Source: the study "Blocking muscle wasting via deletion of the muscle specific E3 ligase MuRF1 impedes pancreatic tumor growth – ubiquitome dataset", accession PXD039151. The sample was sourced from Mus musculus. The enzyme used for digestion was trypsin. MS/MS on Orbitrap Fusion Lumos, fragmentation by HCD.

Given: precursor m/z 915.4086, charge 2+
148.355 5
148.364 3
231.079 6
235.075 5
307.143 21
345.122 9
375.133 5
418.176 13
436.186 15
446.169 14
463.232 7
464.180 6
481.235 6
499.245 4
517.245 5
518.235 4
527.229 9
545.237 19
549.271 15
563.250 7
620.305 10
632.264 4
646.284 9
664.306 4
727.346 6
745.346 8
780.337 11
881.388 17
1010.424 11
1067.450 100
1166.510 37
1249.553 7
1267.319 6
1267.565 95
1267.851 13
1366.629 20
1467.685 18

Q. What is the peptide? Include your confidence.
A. AGSM(+15.99)TVTVGETC(+57.02)ALEC(+57.02)K
ID confidence: 99%

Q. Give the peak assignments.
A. 307.143 (y2+ +C(+57.02)K) | 436.186 (y3+ +E) | 549.271 (y4+ +L) | 620.305 (y5+ +A) | 780.337 (y6+ +C(+57.02)) | 881.388 (y7+ +T) | 1010.424 (y8+ +E) | 1067.450 (y9+ +G) | 1166.510 (y10+ +V) | 1267.565 (y11+ +T) | 1366.629 (y12+ +V) | 1467.685 (y13+ +T) | 464.180 (b5+) | 563.250 (b6+ +V) | 664.306 (b7+ +T) | 418.176 (y3-H2O+) | 1249.553 (y11-H2O+) | 345.122 (b4-H2O+) | 446.169 (b5-H2O+) | 545.237 (b6-H2O+) | 646.284 (b7-H2O+) | 745.346 (b8-H2O+) | 235.075 (int(SM(+15.99)))

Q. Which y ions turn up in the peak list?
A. y2, y3, y4, y5, y6, y7, y8, y9, y10, y11, y12 and y13.

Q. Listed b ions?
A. b5, b6 and b7.

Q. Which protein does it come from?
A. Titin (Ttn, A2ASS6), residues 6598 to 6614.

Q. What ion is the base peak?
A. That peak, m/z 1067.450, is y9+: the last 9 residues (GETCALECK), charge 1+.